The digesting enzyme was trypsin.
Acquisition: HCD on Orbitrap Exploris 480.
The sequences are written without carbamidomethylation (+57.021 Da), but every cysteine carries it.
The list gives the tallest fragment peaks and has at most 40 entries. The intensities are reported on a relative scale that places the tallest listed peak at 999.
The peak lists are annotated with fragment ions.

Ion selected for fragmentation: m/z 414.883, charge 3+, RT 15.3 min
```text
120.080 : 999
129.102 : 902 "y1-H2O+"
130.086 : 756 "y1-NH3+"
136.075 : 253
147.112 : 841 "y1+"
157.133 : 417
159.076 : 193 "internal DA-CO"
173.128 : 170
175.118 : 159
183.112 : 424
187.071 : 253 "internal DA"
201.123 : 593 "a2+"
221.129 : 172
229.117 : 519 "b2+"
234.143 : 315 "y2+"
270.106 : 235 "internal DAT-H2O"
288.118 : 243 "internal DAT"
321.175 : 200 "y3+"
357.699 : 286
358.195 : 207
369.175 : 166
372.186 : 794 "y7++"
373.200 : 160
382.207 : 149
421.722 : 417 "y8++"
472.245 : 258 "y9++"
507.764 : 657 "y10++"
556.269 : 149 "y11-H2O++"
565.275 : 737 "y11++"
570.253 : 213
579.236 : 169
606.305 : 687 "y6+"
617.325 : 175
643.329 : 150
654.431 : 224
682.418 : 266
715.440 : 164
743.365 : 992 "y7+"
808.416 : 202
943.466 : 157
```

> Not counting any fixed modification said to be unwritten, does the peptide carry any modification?
Modifications to report: none.

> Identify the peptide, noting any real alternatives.
LDATVHGEVSSK
Confidence: near certain, 99%

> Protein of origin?
Protein disulfide-isomerase 2 (pdi-2, Q17770), residues 81 to 92.

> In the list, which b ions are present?
b2.

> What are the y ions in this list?
y1, y2, y3, y6, y7, y8, y9, y10 and y11.

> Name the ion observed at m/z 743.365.
The peak at m/z 743.365 belongs to y7+, i.e. the last 7 residues (HGEVSSK), charge 1+.